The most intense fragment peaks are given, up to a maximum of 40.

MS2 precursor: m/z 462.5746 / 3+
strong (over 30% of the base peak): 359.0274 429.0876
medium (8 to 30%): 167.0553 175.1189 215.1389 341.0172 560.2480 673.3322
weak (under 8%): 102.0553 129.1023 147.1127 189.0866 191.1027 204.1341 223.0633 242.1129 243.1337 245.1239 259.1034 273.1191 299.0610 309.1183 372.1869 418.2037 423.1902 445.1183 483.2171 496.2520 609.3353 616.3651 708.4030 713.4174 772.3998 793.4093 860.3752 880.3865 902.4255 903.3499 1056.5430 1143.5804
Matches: {"IESGNLVLHM(ox)EK": "secure"}
Modifications: oxidation on M10
Molecular formula: C59H100N16O20S
Calculated mass: 1384.7021 Da
Precursor error: -0.1 ppm
Share of listed intensity explained: 31%
Cleavages seen: 7 of 11
Protein: Urea transporter SSS family fused to histidine kinase domain (NCAV_1003, A0A2K5ARA0)
Taxon: Candidatus Nitrosocaldus
Measured neutral mass: 1384.702 Da
Order not shown by the fragments: I1-E2, G4-L6, M10-E11
Peak identities: Imm-E (102.0553) | y1-H2O (129.1023) | y1 (147.1127) | a2 (215.1389) | b2 (243.1337) | internal SGN (259.1034) | internal SGNL (372.1869) | y3 (423.1902) | b5-H2O (483.2171) | y4-CH4SO (496.2520) | y4 (560.2480) | y5-CH4SO (609.3353) | y5 (673.3322) | y6-CH4SO (708.4030) | y6 (772.3998) | y9 (1056.5430) | y10 (1143.5804)

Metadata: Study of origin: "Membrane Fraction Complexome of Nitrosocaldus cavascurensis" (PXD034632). The sample analysed here came from Candidatus Nitrosocaldus cavascurensis. The study investigates the subunit composition of the archaeal ammonia monooxygenase (AMO) complex using blue-native PAGE complexome profiling of membrane protein complexes. This dataset covers the thermophilic ammonia-oxidizing archaeon Nitrosocaldus cavascurensis, grown as a bioreactor batch culture; selected gel bands from one membrane preparation were analysed by mass spectrometry. Sample details: material: cell membrane fraction; medium: freshwater medium with 1 mM ammonium chloride and 1 mM pyruvate; setting: bioreactor batch culture at 68 °C, pH 7.0; extract: n-dodecyl-beta-D-maltoside solubilized membrane proteins, blue-native PAGE gel bands. Proteins were digested with trypsin. The instrument used was Q Exactive HF. These are deconvoluted peaks, so an ion of higher charge, the precursor included, can appear at its 1+ m/z.